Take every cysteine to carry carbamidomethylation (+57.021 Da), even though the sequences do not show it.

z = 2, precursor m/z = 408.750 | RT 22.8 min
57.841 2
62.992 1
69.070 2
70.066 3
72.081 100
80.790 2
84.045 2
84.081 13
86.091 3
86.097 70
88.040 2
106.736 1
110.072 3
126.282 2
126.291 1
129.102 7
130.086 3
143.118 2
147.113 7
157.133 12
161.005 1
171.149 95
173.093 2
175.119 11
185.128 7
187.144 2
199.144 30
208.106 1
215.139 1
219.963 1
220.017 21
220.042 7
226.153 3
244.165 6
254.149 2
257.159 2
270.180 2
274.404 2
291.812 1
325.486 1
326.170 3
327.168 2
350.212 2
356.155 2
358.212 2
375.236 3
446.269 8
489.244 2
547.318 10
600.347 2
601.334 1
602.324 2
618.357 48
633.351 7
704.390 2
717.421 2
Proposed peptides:
1. VVATATVR: 99%
Mods: none | Molecular formula: C35H65N11O11 | Calculated monoisotopic mass: 815.4865 Da | Intensity explained: 60% | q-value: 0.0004 | Protein's organism: Drosophila melanogaster | Measured neutral mass: 815.485 Da | Order taken from the database: T6-V7
Peak identities: {"72.081": "V immonium", "171.149": "a2", "173.093": "internal AT", "175.119": "y1", "199.144": "b2", "257.159": "y2-NH3", "270.180": "b3", "350.212": "y7-H2O²⁺", "358.212": "y3-NH3", "375.236": "y3", "446.269": "y4", "547.318": "y5", "600.347": "y6-H2O", "601.334": "y6-NH3", "618.357": "y6", "717.421": "y7"}

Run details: The sample under study is from Drosophila melanogaster. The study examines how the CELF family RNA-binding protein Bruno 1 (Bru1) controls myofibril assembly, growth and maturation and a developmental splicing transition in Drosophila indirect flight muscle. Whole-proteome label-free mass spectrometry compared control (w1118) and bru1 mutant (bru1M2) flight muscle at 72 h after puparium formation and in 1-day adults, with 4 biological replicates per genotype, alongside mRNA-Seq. Conditions of this sample: material: flight muscle. Digestion: trypsin. Run on Q Exactive HF, fragmented with HCD.